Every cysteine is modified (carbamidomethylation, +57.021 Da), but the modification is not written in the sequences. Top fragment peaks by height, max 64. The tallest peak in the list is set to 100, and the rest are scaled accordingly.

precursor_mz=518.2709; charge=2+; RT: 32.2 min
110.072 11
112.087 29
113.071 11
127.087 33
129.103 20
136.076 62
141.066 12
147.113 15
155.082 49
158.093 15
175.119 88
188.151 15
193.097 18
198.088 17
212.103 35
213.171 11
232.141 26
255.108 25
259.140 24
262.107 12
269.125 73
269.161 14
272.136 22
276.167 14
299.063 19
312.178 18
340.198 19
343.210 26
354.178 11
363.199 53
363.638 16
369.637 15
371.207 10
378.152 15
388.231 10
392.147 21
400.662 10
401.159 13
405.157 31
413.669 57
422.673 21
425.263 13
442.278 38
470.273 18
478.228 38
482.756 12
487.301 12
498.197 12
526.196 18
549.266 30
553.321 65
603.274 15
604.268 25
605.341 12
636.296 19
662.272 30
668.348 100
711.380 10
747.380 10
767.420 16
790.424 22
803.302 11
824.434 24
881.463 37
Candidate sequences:
* [+26.0157]-AGGGVDGAIHR (85%)
Mods: an acetaldehyde adduct on the N-terminus
Intensity explained: 38%
Backbone bonds with an ion: 8 of 10
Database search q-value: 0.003
Neutral mass: 1034.527 Da
Residues the ladder does not order: A1-G2, G7-A8
Annotated peaks: 668.348 y(6) | 175.119 y(1) | 269.125 b(4) | 553.321 y(5) | 155.082 b(2) | 881.463 y(9) | 212.103 b(3) | 127.087 a(2) | 112.087 immonium R-NH3 | 824.434 y(8) | 312.178 y(2) | 767.420 y(7) | 158.093 y(1)-NH3 | 425.263 y(3) | 110.072 immonium H

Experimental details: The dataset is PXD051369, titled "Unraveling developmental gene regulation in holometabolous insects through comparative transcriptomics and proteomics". The sample under study is from Bombyx mori. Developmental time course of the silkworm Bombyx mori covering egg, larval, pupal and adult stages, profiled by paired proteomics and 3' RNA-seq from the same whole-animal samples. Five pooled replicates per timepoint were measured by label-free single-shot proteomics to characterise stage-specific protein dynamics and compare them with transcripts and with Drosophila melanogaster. Experimental condition: material: whole animal; time: egg, freshly laid (white); stage: egg. enzyme=trypsin. The instrument in this experiment was Orbitrap Exploris 480; ions were fragmented by HCD.